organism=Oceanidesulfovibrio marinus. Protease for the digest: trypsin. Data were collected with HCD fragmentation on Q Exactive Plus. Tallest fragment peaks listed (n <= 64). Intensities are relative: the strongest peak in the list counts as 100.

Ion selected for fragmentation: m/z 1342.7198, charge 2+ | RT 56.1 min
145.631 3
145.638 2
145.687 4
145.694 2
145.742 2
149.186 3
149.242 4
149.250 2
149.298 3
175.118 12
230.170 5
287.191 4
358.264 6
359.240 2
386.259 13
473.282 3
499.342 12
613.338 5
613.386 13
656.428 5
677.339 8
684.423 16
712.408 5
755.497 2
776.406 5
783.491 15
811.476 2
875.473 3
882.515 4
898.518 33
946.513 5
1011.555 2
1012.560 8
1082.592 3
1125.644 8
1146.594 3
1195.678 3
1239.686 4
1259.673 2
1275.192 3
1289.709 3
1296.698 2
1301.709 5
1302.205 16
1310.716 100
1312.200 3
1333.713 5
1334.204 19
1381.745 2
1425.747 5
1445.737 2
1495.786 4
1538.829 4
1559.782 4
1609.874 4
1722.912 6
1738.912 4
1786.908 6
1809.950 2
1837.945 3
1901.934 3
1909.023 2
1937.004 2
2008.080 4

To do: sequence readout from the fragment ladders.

The precursor at m/z 1342.7198 with charge 2+ has a neutral mass of 2683.425 Da.

y ladder as read from the C-terminus, with water plus a proton (19.018) as the base:
y1 175.118: +156.100 = R
y3 359.240: +184.122 = a gap that could be A + L/I
y4 473.282: +114.042 = N
y6 677.339: +204.057 = a gap that could be G + M(+15.99)
y7 776.406: +99.067 = V
y8 875.473: +99.067 = V
y9 946.513: +71.040 = A
y11 1146.594: +200.081 = a gap that could be A + E
y12 1259.673: +113.079 = L/I
y ion 1445.737: +186.064 = a gap that could be W, or A + D, or E + G
y ion 1559.782: +114.045 = N
y ion 1786.908: +227.126 = a gap that could be A + R, or L/I + N, or Q + V
y ion 1901.934: +115.026 = D
Subtract the last y ion from the whole peptide (MH+): 782.50 = an unresolved gap

b series, reading in from the N-terminus, initial value a proton (1.007):
b1 287.191: +286.184 = G with the terminal +229.16
b2 386.259: +99.068 = V
b3 499.342: +113.083 = L/I
b4 613.386: +114.044 = N
b5 684.423: +71.037 = A
b6 783.491: +99.068 = V
b7 898.518: +115.027 = D
b8 1012.560: +114.042 = N
b9 1125.644: +113.084 = L/I
b10 1239.686: +114.042 = N
b11 1296.698: +57.012 = G
b12 1425.747: +129.049 = E
b13 1538.829: +113.082 = L/I
b14 1609.874: +71.045 = A
b15 1738.912: +129.038 = E
b16 1809.950: +71.038 = A
b17 1909.023: +99.073 = V
b18 2008.080: +99.057 = V

Putting the steps together: (tmt)-GVLNAVDNLNGELAEAVV[204.057]N[184.122]R. This is not a full sequence. L = Leu or Ile.

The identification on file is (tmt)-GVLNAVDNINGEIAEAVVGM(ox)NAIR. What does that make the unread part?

204.057 Da is GM(ox), whose residues add up to 204.057.
184.122 Da is AI, whose residues add up to 184.121.
Its calculated mass is 2683.417 Da, and the precursor gives 2683.425.

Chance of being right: 99%
Annotated peaks:
- y1, 175.118
- tag ion, 230.170
- b1, 287.191
- a2, 358.264
- y3, 359.240
- b2, 386.259
- y4, 473.282
- b3, 499.342
- y6-CH4SO, 613.338
- b4, 613.386
- a5, 656.428
- y6, 677.339
- b5, 684.423
- y7-CH4SO, 712.408
- a6, 755.497
- y7, 776.406
- b6, 783.491
- y8-CH4SO, 811.476
- y8, 875.473
- y9-CH4SO, 882.515
- b7, 898.518
- y9, 946.513
- y10-CH4SO, 1011.555
- b8, 1012.560
- y11-CH4SO, 1082.592
- b9, 1125.644
- y11, 1146.594
- y12-CH4SO, 1195.678
- b10, 1239.686
- y12, 1259.673
- b11, 1296.698
- parent-CH4SO²⁺, 1310.716
- parent-H2O²⁺, 1333.713
- parent-NH3²⁺, 1334.204
- y14-CH4SO, 1381.745
- b12, 1425.747
- y14, 1445.737
- y15-CH4SO, 1495.786
- b13, 1538.829
- y15, 1559.782
- b14, 1609.874
- y17-CH4SO, 1722.912
- b15, 1738.912
- y17, 1786.908
- b16, 1809.950
- y18-CH4SO, 1837.945
- y18, 1901.934
- b17, 1909.023
- y19-CH4SO, 1937.004
- b18, 2008.080